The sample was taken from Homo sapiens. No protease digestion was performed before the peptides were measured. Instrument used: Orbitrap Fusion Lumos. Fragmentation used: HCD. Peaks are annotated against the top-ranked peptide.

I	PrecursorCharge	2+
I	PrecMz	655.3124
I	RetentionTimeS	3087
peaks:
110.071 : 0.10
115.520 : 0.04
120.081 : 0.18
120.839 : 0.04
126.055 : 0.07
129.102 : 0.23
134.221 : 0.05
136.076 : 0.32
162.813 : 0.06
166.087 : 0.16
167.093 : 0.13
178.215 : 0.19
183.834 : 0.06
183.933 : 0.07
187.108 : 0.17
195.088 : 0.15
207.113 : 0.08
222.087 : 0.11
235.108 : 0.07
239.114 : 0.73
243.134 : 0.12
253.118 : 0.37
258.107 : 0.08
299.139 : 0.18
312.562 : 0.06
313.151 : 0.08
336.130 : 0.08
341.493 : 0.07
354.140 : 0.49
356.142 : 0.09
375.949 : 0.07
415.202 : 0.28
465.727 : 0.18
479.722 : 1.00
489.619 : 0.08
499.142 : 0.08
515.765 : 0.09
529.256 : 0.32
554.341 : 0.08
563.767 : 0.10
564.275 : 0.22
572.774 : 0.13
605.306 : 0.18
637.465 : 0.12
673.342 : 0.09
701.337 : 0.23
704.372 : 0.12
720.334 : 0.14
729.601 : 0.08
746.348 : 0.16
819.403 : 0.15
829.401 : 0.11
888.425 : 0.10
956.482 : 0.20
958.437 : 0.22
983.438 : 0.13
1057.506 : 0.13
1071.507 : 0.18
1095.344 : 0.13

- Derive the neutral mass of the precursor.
  1308.610 Da, found by subtracting 1.00728 from the m/z and multiplying the difference by 2.

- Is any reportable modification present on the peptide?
  No reportable modification.

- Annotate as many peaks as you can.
  166.087 is y1, 253.118 is y2, 746.348 is y6, 956.482 is y8, 1071.507 is y9, 239.114 is b2, 354.140 is b3, 564.275 is b5, 701.337 is b6, 829.401 is b7, 415.202 is b7^2, 958.437 is b8, 479.722 is b8^2, 1057.506 is b9, 529.256 is b9^2, 572.774 is b10^2, 235.108 is y2-18, 336.130 is b3-18, 563.767 is b10-18^2, 673.342 is a6, 187.108 is int. VS, 258.107 is int. QE, 605.306 is int. PLHQE, 704.372 is int. PLHQEV, 110.071 is imm H, 120.081 is imm F

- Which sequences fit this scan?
  THDPLHQEVSF
Match confidence: 99%
Competing matches: -

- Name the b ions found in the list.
  b2, b3, b5, b6, b7, b8, b9 and b10.

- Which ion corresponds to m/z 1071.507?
  Ion: y9. m/z: 1071.507. Corresponds to the last 9 residues (DPLHQEVSF), charge 1+.

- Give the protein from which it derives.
  E3 ubiquitin-protein ligase RNF38 (RNF38, Q9H0F5), residues 345 to 355.

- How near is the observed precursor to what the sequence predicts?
  Using the theoretical m/z of 655.3122, one obtains an error of +0.3 ppm.